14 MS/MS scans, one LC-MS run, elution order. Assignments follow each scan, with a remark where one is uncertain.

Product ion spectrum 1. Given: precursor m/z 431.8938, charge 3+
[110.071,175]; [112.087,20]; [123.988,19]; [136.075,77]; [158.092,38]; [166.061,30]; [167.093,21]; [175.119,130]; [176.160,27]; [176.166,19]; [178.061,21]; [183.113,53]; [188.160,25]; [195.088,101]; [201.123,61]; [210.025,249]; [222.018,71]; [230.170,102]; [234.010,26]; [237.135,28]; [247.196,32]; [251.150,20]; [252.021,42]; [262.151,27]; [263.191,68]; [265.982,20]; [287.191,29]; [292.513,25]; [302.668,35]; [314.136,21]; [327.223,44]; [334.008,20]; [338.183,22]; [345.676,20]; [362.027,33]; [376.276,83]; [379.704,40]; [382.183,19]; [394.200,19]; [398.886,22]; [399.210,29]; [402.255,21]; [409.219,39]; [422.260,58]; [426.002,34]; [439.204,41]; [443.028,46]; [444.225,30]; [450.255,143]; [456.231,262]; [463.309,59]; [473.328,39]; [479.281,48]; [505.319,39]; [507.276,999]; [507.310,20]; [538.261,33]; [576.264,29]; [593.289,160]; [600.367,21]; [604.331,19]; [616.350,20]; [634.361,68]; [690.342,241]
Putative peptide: (tmt)-GYGPPHGHSR, probability 0.99
Mass error: +1.4 ppm; From protein: Histidine-rich glycoprotein (Hrg, Q9ESB3); Residues: 430-439; Measured neutral mass: 1292.660 Da
Fragment matches: 175.119 (y1), 262.151 (y2), 399.210 (y3), 456.231 (y4), 593.289 (y5), 690.342 (y6), 345.676 (y6++), 394.200 (y7++), 287.191 (b1), 450.255 (b2), 507.276 (b3), 604.331 (b4), 158.092 (y1-NH3), 382.183 (y3-NH3), 439.204 (y4-NH3), 576.264 (y5-NH3), 422.260 (a2), 479.281 (a3), 167.093 (HG-CO internal), 195.088 (HG internal), 110.071 (H immonium), 112.087 (R-NH3 immonium), 136.075 (Y immonium), 230.170 (intact tag)

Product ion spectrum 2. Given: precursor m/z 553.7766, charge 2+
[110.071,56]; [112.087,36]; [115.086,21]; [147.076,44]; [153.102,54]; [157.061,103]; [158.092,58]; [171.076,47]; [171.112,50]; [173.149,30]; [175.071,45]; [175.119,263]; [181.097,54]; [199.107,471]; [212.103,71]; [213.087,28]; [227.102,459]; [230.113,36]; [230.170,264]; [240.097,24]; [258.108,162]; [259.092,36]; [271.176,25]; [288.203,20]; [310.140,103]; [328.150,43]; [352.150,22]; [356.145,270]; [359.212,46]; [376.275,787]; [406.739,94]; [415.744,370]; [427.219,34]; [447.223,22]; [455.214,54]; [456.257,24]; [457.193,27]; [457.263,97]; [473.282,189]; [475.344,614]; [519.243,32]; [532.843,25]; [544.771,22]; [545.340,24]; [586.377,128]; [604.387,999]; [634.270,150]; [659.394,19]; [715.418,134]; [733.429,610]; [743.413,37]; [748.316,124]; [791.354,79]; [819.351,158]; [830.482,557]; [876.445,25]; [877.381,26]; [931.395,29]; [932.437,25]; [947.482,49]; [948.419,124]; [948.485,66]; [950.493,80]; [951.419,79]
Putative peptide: (tmt)-EC(cam)DNALR, probability 0.90
Mass error: -0.2 ppm; Measured neutral mass: 1105.539 Da
Fragment matches: 175.119 (y1), 288.203 (y2), 473.282 (y4), 359.212 (b1), 519.243 (b2), 634.270 (b3), 748.316 (b4), 819.351 (b5), 932.437 (b6), 158.092 (y1-NH3), 271.176 (y2-NH3), 456.257 (y4-NH3), 791.354 (a5), 544.771 (precursor-H2O++), 112.087 (R-NH3 immonium), 230.170 (intact tag)

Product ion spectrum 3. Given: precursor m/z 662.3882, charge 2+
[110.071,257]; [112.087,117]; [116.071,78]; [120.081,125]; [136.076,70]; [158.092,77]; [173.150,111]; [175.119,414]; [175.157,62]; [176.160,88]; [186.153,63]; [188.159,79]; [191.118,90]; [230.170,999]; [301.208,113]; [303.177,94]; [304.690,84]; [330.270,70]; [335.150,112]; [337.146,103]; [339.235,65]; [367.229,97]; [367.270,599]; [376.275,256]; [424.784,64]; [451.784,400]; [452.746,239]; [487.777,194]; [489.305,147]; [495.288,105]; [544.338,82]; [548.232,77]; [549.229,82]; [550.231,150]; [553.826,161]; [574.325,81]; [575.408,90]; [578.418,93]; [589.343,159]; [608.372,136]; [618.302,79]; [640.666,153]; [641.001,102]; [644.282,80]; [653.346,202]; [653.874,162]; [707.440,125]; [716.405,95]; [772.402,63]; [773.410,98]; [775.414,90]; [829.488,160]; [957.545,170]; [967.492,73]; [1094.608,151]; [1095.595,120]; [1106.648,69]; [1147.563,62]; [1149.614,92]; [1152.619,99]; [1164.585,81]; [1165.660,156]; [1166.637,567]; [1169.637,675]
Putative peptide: (tmt)-HQLVVGSQAR, probability 0.99
Mass error: -0.2 ppm; From protein: Urocanate hydratase (Uroc1, Q8VC12); Residues: 501-510; Measured neutral mass: 1322.762 Da
Fragment matches: 175.119 (y1), 716.405 (y7), 829.488 (y8), 957.545 (y9), 367.229 (b1), 495.288 (b2), 608.372 (b3), 707.440 (b4), 158.092 (y1-NH3), 339.235 (a1), 653.874 (precursor-NH3++), 110.071 (H immonium), 112.087 (R-NH3 immonium), 230.170 (intact tag)

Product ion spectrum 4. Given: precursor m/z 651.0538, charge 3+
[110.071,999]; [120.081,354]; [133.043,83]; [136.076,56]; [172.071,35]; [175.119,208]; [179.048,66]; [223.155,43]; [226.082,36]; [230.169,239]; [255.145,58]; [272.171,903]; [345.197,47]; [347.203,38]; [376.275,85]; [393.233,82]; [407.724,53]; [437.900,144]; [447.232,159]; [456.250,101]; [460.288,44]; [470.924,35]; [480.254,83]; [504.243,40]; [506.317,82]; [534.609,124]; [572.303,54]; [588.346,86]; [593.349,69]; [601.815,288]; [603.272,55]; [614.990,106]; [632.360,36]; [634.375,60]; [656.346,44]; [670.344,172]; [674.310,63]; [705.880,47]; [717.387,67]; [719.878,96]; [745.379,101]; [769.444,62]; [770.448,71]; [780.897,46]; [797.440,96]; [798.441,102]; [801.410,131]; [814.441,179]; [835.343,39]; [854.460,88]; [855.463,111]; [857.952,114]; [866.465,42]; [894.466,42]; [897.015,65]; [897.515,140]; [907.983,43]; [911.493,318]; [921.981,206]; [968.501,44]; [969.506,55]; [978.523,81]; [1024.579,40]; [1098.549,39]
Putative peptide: (tmt)-DVVSNK(tmt)ELMTK(tmt), probability 0.60
Measured neutral mass: 1950.140 Da
Fragment matches: 376.275 (y1), 345.197 (b1), 230.169 (intact tag)
Likely co-fragmented peptide: (tmt)-GC(cam)GPEK(tmt)DHVYLQLHHLPPEQLATR (5+, m/z 651.55): 175.119 (y1), 347.203 (y3), 460.288 (y4), 504.243 (b3), 588.346 (y5), 717.387 (y6), 814.441 (y7), 911.493 (y8), 1024.579 (y9)

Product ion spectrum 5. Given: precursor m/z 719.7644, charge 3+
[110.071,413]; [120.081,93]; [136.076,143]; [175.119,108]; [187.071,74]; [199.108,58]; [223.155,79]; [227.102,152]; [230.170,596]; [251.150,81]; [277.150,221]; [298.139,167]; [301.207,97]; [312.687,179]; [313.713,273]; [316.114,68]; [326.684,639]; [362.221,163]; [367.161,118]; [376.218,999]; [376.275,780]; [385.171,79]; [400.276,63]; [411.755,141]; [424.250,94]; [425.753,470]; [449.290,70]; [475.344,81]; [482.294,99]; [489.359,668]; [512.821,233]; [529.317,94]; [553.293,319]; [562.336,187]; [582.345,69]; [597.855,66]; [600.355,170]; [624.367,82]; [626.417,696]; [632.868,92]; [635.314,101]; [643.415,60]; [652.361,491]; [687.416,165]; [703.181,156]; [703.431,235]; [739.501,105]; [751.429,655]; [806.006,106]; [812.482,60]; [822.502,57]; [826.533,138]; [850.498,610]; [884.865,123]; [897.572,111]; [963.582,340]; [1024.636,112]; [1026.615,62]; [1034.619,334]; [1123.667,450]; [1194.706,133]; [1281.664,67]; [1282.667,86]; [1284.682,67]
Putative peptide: (tmt)-GHEVVVIAPEASIHIK(tmt), probability 0.99
Mass error: -0.4 ppm; Measured neutral mass: 2156.271 Da
Fragment matches: 376.275 (y1), 489.359 (y2), 626.417 (y3), 313.713 (y3++), 739.501 (y4), 826.533 (y5), 897.572 (y6), 449.290 (y6++), 1026.615 (y7), 1123.667 (y8), 562.336 (y8++), 1194.706 (y9), 597.855 (y9++), 424.250 (b2), 553.293 (b3), 277.150 (b3++), 652.361 (b4), 326.684 (b4++), 751.429 (b5), 376.218 (b5++), 850.498 (b6), 425.753 (b6++), 963.582 (b7), 482.294 (b7++), 1034.619 (b8), 624.367 (a4), 822.502 (a6), 199.108 (PE-CO internal), 223.155 (IH-CO internal), 227.102 (PE internal), 251.150 (IH internal), 298.139 (APE internal), 385.171 (PEAS internal), 635.314 (PEASIH internal), 110.071 (H immonium), 230.170 (intact tag)

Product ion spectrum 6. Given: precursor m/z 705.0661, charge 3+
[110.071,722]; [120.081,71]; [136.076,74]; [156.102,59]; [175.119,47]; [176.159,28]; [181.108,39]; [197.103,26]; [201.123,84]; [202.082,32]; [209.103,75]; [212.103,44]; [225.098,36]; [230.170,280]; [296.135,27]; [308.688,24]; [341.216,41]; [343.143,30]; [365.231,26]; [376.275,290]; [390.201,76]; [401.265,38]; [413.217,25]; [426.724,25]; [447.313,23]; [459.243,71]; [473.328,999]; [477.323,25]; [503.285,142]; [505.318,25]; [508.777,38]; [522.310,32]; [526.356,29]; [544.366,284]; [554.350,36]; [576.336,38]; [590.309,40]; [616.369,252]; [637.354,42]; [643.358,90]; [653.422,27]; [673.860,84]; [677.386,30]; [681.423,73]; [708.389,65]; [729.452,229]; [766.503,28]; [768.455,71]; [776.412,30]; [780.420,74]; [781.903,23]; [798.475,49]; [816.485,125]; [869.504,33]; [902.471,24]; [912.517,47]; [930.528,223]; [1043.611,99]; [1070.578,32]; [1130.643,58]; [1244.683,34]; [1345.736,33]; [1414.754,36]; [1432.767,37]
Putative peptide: (tmt)-C(cam)ILLSNLSNTSHAPK(tmt), probability 0.99
Mass error: -0.1 ppm; From protein: Fatty acid synthase (Fasn, P19096); Residues: 1464-1478; Measured neutral mass: 2112.176 Da
Fragment matches: 376.275 (y1), 473.328 (y2), 544.366 (y3), 681.423 (y4), 341.216 (y4++), 768.455 (y5), 869.504 (y6), 1070.578 (y8), 390.201 (b1), 503.285 (b2), 616.369 (b3), 729.452 (b4), 816.485 (b5), 930.528 (b6), 1043.611 (b7), 1130.643 (b8), 1244.683 (b9), 1345.736 (b10), 1432.767 (b11), 526.356 (y3-H2O), 798.475 (b5-H2O), 912.517 (b6-H2O), 1414.754 (b11-H2O), 776.412 (b12-H2O++), 181.108 (HA-CO internal), 197.103 (SH-CO internal), 201.123 (LS internal), 202.082 (SN internal), 209.103 (HA internal), 225.098 (SH internal), 296.135 (SHA internal), 110.071 (H immonium), 230.170 (intact tag)

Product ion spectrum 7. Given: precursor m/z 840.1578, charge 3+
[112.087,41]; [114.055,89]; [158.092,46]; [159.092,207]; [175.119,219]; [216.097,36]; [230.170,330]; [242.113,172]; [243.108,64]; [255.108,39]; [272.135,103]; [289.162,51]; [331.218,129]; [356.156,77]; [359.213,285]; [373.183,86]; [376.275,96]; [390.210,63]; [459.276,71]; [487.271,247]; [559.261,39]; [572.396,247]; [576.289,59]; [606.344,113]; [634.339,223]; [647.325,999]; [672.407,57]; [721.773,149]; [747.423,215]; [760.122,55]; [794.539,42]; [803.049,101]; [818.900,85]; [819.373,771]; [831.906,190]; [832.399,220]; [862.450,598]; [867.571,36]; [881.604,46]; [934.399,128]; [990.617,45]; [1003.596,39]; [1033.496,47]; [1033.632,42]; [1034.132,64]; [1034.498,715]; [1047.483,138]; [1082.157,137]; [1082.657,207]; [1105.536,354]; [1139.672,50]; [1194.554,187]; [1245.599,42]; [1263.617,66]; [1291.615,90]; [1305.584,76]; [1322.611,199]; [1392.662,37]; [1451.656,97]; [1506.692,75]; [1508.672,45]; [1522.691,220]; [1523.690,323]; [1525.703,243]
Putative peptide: (ac)-AQNPSNMEPLRK(tmt)PLVPVK(tmt), probability 0.90
Mass error: +0.3 ppm; Measured neutral mass: 2517.452 Da
Fragment matches: 376.275 (y1), 572.396 (y3), 881.604 (y6), 803.049 (y10++), 867.571 (y11++), 1033.632 (y14++), 1082.157 (y15++), 721.773 (y15+++), 114.055 (b1), 242.113 (b2), 356.156 (b3), 794.539 (y10-NH3++), 112.087 (R-NH3 immonium), 230.170 (intact tag), 1034.132 (y14++ iso1), 1082.657 (y15++ iso1)
Likely co-fragmented peptide: (tmt)-EQFLDGDAWTNR (2+, m/z 840.91): 175.119 (y1), 289.162 (y2), 390.210 (y3), 487.271 (b2), 576.289 (y4), 634.339 (b3), 647.325 (y5), 747.423 (b4), 819.373 (y7), 862.450 (b5), 934.399 (y8), 1034.498 (b7), 1047.483 (y9), 1105.536 (b8), 1194.554 (y10), 1291.615 (b9), 1322.611 (y11), 1392.662 (b10)

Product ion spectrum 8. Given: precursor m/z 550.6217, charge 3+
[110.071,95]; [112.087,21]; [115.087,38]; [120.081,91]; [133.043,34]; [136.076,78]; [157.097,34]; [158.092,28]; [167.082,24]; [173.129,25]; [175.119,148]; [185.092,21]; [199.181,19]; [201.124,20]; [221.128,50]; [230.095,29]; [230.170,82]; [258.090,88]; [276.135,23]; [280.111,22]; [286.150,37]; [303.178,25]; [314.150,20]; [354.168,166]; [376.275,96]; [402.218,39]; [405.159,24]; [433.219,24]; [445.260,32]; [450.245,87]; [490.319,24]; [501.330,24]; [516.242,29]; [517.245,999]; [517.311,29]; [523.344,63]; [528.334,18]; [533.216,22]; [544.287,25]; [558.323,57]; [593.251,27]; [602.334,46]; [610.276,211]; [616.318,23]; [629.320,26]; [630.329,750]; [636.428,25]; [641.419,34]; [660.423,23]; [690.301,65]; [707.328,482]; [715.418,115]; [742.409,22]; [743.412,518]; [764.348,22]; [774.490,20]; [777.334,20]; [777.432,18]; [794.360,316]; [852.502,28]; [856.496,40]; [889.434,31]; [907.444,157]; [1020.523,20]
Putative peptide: (tmt)-GDDILLSPC(cam)FQR, probability 0.99
Mass error: -0.8 ppm; From protein: L-gulonolactone oxidase (Gulo, P58710); Residues: 346-357; Measured neutral mass: 1648.843 Da
Fragment matches: 175.119 (y1), 303.178 (y2), 450.245 (y3), 610.276 (y4), 707.328 (y5), 354.168 (y5++), 794.360 (y6), 907.444 (y7), 1020.523 (y8), 402.218 (b2), 517.245 (b3), 630.329 (b4), 743.412 (b5), 856.496 (b6), 158.092 (y1-NH3), 286.150 (y2-NH3), 433.219 (y3-NH3), 593.251 (y4-NH3), 690.301 (y5-NH3), 777.334 (y6-NH3), 889.434 (y7-H2O), 602.334 (a4), 715.418 (a5), 157.097 (SP-CO internal), 167.082 (SP-H2O internal), 173.129 (LS-CO internal), 185.092 (SP internal), 201.124 (LS internal), 230.095 (PC(cam)-CO internal), 258.090 (PC(cam) internal), 276.135 (FQ internal), 405.159 (PC(cam)F internal), 533.216 (PC(cam)FQ internal), 112.087 (R-NH3 immonium), 120.081 (F immonium), 133.043 (C(cam) immonium), 230.170 (intact tag)

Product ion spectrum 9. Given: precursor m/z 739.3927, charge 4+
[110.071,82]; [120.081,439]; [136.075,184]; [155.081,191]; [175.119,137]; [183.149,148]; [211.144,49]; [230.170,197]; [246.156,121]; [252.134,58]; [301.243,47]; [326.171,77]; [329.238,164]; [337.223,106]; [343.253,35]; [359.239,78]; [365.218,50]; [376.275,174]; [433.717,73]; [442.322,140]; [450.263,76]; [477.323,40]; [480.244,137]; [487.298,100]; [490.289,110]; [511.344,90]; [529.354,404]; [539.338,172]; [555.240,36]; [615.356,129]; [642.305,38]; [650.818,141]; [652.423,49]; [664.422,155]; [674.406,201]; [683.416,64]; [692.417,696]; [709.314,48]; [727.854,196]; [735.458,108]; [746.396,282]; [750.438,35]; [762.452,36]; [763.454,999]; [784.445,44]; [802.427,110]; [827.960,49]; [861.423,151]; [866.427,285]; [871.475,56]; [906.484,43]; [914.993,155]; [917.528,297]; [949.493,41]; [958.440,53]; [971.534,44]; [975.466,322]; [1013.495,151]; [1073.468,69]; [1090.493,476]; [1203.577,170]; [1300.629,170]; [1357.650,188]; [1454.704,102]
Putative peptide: (tmt)-LM(ox)FNDFLSSSSDK(tmt)QNNLYK(tmt), probability 0.99
Mass error: -1.6 ppm; From protein: Hydroxymethylglutaryl-CoA synthase, mitochondrial (Hmgcs2, P54869); Residues: 315-333; Measured neutral mass: 2953.542 Da
Fragment matches: 376.275 (y1), 539.338 (y2), 652.423 (y3), 683.416 (y7++), 784.445 (y9++), 827.960 (y10++), 871.475 (y11++), 914.993 (y12++), 971.534 (y13++), 343.253 (b1), 490.289 (b2), 866.427 (b5), 1013.495 (b6), 906.484 (y12-NH3++), 802.427 (b5-CH4SO), 949.493 (b6-CH4SO), 120.081 (F immonium), 136.075 (Y immonium), 230.170 (intact tag)
Likely co-fragmented peptide: (tmt)-VLSYAPGPLDNDMQQLAR (3+, m/z 739.72): 175.119 (y1), 246.156 (y2), 359.239 (y3), 442.322 (b2), 487.298 (y4), 529.354 (b3), 615.356 (y5), 692.417 (b4), 746.396 (y6), 763.454 (b5), 861.423 (y7), 917.528 (b7), 975.466 (y8), 1090.493 (y9), 1203.577 (y10), 1300.629 (y11), 1357.650 (y12), 1454.704 (y13)

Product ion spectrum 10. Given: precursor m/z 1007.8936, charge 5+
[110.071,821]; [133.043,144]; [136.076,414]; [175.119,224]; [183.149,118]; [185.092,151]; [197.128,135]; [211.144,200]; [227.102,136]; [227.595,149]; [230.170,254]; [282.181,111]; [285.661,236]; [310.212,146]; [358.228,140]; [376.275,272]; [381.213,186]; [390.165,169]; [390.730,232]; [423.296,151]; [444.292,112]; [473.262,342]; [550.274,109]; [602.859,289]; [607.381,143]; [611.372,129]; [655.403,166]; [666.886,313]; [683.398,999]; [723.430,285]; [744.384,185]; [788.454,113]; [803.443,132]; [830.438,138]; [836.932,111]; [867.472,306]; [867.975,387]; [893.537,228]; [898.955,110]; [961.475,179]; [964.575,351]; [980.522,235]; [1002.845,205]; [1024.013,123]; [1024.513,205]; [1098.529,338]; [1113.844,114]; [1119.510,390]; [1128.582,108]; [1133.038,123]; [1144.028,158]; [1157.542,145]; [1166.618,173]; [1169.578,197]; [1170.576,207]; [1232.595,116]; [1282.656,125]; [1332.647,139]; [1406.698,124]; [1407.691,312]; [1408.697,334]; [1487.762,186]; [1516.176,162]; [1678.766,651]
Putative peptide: (tmt)-K(tmt)FVEGNAQLC(cam)QPEYIHIC(cam)DGSEEEYGQLLAHMQEEGVIR, probability 0.90
Mass error: -0.8 ppm; From protein: Phosphoenolpyruvate carboxykinase, cytosolic [GTP] (Pck1, Q9Z2V4); Residues: 29-67; Measured neutral mass: 5034.432 Da
Fragment matches: 175.119 (y1), 444.292 (y4), 830.438 (y7), 961.475 (y8), 1098.529 (y9), 1169.578 (y10), 1282.656 (y11), 602.859 (b7++), 666.886 (b8++), 723.430 (b9++), 803.443 (b10++), 867.472 (b11++), 980.522 (b13++), 390.165 (PEY internal), 110.071 (H immonium), 133.043 (C(cam) immonium), 136.076 (Y immonium), 230.170 (intact tag), 867.975 (b11++ iso1), 1170.576 (y10 iso1)

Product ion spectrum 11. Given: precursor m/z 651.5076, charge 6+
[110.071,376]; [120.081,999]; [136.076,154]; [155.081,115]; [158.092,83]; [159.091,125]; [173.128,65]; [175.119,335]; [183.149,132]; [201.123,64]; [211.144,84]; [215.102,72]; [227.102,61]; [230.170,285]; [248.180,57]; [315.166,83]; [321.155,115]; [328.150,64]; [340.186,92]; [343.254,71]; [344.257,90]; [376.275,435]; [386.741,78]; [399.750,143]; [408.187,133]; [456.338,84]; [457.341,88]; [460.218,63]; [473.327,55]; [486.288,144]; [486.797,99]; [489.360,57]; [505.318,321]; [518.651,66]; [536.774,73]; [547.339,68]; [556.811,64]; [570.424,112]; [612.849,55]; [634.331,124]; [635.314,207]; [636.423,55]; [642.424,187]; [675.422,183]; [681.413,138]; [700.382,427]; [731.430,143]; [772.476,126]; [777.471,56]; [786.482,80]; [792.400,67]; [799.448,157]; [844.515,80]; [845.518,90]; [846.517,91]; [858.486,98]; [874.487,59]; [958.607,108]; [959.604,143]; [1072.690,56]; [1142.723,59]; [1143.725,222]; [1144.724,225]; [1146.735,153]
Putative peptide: (tmt)-QQVDVFDGVLVC(cam)TGHHTDAHLPLESFPGIEK(tmt), probability 0.60
Measured neutral mass: 3903.002 Da
Fragment matches: 376.275 (y1), 505.318 (y2), 675.422 (y4), 772.476 (y5), 386.741 (y5++), 486.288 (b2), 700.382 (b4), 799.448 (b5), 340.186 (PLE internal), 110.071 (H immonium), 120.081 (F immonium), 230.170 (intact tag)

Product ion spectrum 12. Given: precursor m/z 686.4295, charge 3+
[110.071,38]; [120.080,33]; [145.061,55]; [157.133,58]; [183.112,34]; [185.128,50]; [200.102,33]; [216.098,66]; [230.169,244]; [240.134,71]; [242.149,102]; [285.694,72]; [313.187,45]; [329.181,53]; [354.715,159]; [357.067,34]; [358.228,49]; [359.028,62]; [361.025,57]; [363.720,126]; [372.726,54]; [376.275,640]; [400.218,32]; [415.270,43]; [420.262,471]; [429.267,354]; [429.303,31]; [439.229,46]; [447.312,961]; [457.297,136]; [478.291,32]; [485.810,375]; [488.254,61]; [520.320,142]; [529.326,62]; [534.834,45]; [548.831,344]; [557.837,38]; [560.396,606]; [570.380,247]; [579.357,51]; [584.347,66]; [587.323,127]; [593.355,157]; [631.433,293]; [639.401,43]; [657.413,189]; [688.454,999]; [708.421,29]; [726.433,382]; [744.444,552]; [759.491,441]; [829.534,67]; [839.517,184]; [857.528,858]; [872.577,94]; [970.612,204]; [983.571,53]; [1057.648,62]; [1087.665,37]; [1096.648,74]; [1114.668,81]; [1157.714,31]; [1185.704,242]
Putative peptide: (tmt)-QVLSSLLSGALAGALAK(tmt), probability 0.99
Mass error: +0.2 ppm; From protein: Mitochondrial coenzyme A transporter SLC25A42 (Slc25a42, Q8R0Y8); Residues: 32-48; Measured neutral mass: 2056.267 Da
Fragment matches: 376.275 (y1), 447.312 (y2), 560.396 (y3), 631.433 (y4), 688.454 (y5), 759.491 (y6), 872.577 (y7), 1087.665 (y10), 358.228 (b1), 457.297 (b2), 570.380 (b3), 657.413 (b4), 744.444 (b5), 857.528 (b6), 970.612 (b7), 1057.648 (b8), 1114.668 (b9), 1185.704 (b10), 639.401 (b4-H2O), 726.433 (b5-H2O), 839.517 (b6-H2O), 1096.648 (b9-H2O), 429.303 (a2), 829.534 (a6), 1157.714 (a10), 145.061 (SG internal), 157.133 (AL-CO internal), 185.128 (AL internal), 200.102 (AGA internal), 216.098 (SGA internal), 242.149 (GAL internal), 313.187 (GALA internal), 329.181 (LSGA internal), 230.169 (intact tag)

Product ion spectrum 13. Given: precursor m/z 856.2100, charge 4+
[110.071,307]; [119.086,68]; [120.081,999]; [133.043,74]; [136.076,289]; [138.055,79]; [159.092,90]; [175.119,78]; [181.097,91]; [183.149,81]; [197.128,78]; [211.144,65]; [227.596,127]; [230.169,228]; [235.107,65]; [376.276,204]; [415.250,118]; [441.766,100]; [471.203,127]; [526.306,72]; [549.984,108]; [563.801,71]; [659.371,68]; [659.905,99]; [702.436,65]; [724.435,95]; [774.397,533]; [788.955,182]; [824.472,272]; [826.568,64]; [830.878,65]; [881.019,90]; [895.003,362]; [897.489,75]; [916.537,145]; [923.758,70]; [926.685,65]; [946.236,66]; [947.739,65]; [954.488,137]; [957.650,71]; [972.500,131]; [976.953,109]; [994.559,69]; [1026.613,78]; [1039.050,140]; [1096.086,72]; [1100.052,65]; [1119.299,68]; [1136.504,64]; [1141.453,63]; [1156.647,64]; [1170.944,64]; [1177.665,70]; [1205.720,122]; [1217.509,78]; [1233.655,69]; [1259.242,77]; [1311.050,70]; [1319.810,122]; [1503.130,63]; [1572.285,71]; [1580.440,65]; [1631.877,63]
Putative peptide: (tmt)-GQPFDPTFLIGC(cam)APC(cam)NVIADILFNK(tmt)R, probability 0.90
Mass error: +0.5 ppm; From protein: Cytochrome P450 2E1 (Cyp2e1, Q05421); Residues: 163-188; Measured neutral mass: 3420.811 Da
Fragment matches: 175.119 (y1), 1205.720 (y8), 659.905 (y9++), 895.003 (y13++), 1039.050 (y16++), 415.250 (b2), 659.371 (b4), 774.397 (b5), 972.500 (b7), 954.488 (b7-H2O), 471.203 (PC(cam)NV internal), 120.081 (F immonium), 133.043 (C(cam) immonium), 230.169 (intact tag)

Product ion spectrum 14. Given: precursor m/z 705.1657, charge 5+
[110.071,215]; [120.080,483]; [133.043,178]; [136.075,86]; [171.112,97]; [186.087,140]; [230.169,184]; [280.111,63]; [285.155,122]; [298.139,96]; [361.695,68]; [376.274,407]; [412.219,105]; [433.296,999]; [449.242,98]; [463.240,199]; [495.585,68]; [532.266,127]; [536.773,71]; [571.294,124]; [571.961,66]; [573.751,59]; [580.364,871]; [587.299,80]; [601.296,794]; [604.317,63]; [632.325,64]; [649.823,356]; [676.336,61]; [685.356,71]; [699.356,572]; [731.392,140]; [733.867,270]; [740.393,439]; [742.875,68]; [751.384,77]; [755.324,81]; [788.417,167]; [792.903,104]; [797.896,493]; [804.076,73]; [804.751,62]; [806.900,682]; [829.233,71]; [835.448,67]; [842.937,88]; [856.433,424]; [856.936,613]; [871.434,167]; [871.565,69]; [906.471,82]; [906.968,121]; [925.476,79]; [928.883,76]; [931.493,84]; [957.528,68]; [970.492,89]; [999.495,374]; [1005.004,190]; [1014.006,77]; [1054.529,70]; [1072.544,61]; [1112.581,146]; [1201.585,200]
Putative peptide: (tmt)-AMAEVGHFEPVSQVVESVANVIGAMC(cam)FGK(tmt), probability 0.99
Mass error: -0.0 ppm; From protein: Cytochrome P450 1A2 (Cyp1a2, P00186); Residues: 178-206; Measured neutral mass: 3520.792 Da
Fragment matches: 376.274 (y1), 433.296 (y2), 580.364 (y3), 740.393 (y4), 871.434 (y5), 999.495 (y7), 1112.581 (y8), 632.325 (b4), 731.392 (b5), 788.417 (b6), 925.476 (b7), 463.240 (b7++), 1072.544 (b8), 536.773 (b8++), 1201.585 (b9), 601.296 (b9++), 649.823 (b10++), 699.356 (b11++), 742.875 (b12++), 806.900 (b13++), 856.433 (b14++), 970.492 (b16++), 1014.006 (b17++), 1054.529 (b8-H2O), 733.867 (b12-H2O++), 797.896 (b13-H2O++), 1005.004 (b17-H2O++), 171.112 (VA internal), 186.087 (AN internal), 285.155 (VAN internal), 412.219 (PVSQ internal), 110.071 (H immonium), 120.080 (F immonium), 133.043 (C(cam) immonium), 230.169 (intact tag), 856.936 (b14++ iso1)

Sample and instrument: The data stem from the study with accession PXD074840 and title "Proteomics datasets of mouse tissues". The sample is from Mus musculus. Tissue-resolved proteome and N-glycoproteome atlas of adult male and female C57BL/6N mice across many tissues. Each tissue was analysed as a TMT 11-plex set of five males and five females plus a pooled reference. Tissue lysis in RIPA, acetone precipitation, trypsin digestion, TMT11plex labelling, ZIC-HILIC glycopeptide enrichment; Vanquish Neo nanoLC, Orbitrap Exploris 240, DDA stepped HCD. Sample details: strain: C57BL/6N; sex: male and female mixed in TMT set. The protein sample was treated with trypsin for digestion. Fragmentation: HCD; instrument: Orbitrap Exploris 240.